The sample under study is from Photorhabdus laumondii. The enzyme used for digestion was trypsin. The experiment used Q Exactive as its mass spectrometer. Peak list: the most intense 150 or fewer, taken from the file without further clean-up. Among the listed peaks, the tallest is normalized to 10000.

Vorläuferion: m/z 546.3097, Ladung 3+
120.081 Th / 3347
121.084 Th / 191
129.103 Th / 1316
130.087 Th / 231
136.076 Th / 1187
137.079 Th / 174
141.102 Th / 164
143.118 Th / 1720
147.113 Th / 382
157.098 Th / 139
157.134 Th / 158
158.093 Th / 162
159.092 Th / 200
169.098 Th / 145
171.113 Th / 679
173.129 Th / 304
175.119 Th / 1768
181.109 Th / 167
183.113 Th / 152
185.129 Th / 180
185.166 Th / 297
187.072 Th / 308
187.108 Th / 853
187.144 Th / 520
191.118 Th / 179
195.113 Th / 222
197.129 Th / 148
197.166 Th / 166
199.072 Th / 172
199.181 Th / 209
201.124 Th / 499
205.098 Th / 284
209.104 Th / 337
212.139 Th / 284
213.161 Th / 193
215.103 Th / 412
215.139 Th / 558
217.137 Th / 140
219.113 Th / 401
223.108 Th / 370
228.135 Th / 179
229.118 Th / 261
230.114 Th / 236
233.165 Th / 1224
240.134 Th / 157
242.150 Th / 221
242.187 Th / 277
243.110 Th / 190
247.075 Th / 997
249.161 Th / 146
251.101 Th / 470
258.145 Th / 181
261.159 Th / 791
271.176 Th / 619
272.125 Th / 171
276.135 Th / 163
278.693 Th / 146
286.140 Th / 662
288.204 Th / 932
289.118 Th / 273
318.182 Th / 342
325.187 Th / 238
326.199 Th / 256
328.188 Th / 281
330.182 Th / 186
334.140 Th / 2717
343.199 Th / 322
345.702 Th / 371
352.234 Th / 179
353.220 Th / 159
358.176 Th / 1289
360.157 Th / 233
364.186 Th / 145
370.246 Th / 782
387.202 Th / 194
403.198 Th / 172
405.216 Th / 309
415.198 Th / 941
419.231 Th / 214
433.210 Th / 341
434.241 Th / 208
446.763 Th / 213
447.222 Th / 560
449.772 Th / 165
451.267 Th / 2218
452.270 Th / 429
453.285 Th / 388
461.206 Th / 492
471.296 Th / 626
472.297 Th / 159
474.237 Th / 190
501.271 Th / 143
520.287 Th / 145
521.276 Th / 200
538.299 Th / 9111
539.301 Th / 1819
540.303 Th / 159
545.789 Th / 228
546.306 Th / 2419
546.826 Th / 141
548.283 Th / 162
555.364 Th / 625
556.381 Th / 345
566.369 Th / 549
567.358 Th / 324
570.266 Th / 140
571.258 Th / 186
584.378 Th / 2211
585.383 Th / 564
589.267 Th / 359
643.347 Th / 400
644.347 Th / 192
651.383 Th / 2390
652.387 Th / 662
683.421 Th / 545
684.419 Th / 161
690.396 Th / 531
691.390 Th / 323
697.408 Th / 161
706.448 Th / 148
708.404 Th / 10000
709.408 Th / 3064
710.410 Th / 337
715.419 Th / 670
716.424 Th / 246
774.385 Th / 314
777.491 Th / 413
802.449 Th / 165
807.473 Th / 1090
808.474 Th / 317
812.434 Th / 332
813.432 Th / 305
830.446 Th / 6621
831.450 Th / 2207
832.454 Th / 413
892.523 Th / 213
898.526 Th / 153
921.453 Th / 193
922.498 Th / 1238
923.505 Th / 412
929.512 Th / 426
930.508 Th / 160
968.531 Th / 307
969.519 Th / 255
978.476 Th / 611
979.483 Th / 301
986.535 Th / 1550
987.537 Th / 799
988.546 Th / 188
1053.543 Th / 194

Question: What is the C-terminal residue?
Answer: Arginine, written R.

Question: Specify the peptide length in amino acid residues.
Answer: It contains 14 residues.

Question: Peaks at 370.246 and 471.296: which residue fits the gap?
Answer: The spacing comes out at 101.050. That corresponds to threonine (T), residue mass 101.048.

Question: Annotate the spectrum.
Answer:
* 708.404 = y6
* 538.299 = y4
* 830.446 = b7
* 709.408 = y6 isotope
* 546.306 = parent^3
* 651.383 = y5
* 451.267 = y3
* 584.378 = b5
* 831.450 = b7 isotope
* 539.301 = y4 isotope
* 175.119 = y1
* 986.535 = b9
* 129.103 = int(VG-28)
* 922.498 = y8
* 136.076 = imm(Y)
* 807.473 = y7
* 247.075 = int(MD)
* 288.204 = y2
* 187.108 = int(DV-28)
* 987.537 = b9 isotope
* 370.246 = b3
* 715.419 = b6
* 652.387 = y5 isotope
* 471.296 = b4
* 271.176 = y2-17
* 585.383 = b5 isotope
* 215.139 = int(TL)
* 566.369 = b5-18
* 690.396 = y6-18
* 187.144 = int(TL-28)
* 201.124 = int(LS)
* 461.206 = int(TLMD)
* 251.101 = int(SY)
* 452.270 = y3 isotope
* 929.512 = b8
* 832.454 = b7 2nd isotope
* 923.505 = y8 isotope
* 215.103 = int(DV)
* 453.285 = b4-18
* 345.702 = y6-18^2
* 223.108 = int(SY-28)
* 556.381 = a5
* 710.410 = y6 2nd isotope
* 812.434 = b7-18
* 691.390 = y6-18 isotope
* 343.199 = int(LQT)
* 808.474 = y7 isotope
* 968.531 = b9-18
* 813.432 = b7-18 isotope
* 173.129 = int(LS-28)
* 242.187 = b2
* 326.199 = y5^2
* 969.519 = b9-18 isotope
* 716.424 = b6 isotope
* 325.187 = int(LQT-18)
* 230.114 = int(QT)
* 360.157 = int(LMD)
* 242.150 = int(LQ)
* 434.241 = y3-17
* 521.276 = y4-17
* 1053.543 = y9
* 474.237 = int(QTLM)
* 988.546 = b9 2nd isotope
* 258.145 = int(GLS)
* 352.234 = b3-18
* 137.079 = imm(Y) isotope
* 272.125 = int(DVG)
* 802.449 = a7
* 158.093 = y1-17
* 697.408 = b6-18
* 930.508 = b8 isotope
* 540.303 = y4 2nd isotope
* 353.220 = b3-17
* 472.297 = b4 isotope
* 240.134 = int(GLS-18)
* 183.113 = int(LS-18)
* 197.129 = int(TL-18)
* 520.287 = y4-18
* 364.186 = int(LSY)
* 157.098 = int(VG)

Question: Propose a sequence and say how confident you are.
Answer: KLQTLMDVGLSYIR
Reliability: secure, 99%
Probable co-eluting peptide: LGFMSFYVK (2+, m/z 546.29): y1 147.113, b2 171.113, b3 318.182, y5 643.347, y6 774.385, y7 921.453, y8 978.476